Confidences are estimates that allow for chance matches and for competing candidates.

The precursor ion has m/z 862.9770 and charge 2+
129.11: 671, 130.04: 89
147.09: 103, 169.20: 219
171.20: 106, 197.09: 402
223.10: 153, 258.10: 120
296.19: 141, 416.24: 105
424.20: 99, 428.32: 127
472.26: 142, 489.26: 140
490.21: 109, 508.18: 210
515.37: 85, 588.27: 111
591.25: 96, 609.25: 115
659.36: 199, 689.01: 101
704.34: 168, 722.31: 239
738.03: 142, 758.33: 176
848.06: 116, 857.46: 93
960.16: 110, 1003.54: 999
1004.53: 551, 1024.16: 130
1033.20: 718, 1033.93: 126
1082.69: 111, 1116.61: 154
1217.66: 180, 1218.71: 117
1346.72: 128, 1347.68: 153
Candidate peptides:
* SYKETIPIYDVAVVK (confidence 99%)
Calculated mass: 1723.9396 Da | Precursor error: -0.1 ppm | Intensity explained: 52% | Backbone bonds with an ion: 8 of 14 | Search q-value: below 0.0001 | Stretches of unproven order: S1-Y2, P7-D10, A12-V14
Ion assignments: 147.09 -> y1, 416.24 -> y4, 515.37 -> y5, 1003.54 -> y9, 1116.61 -> y10, 1217.66 -> y11, 1346.72 -> y12, 738.03 -> y13++, 508.18 -> b4, 609.25 -> b5, 722.31 -> b6, 129.11 -> y1-H2O, 591.25 -> b5-H2O, 704.34 -> b6-H2O, 223.10 -> a2, 1004.53 -> y9 M+1, 1218.71 -> y11 M+1

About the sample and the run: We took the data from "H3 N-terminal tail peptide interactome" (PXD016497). Sample organism: Xenopus laevis. Conditions of this sample: material: egg extract; extract: biotinylated H3.3 N-terminal tail peptide pull-down, streptavidin beads. For digestion, trypsin was used. Fragmentation by HCD; spectra measured on Orbitrap Fusion. Fragment masses are of low resolution, good to about 0.5 m/z.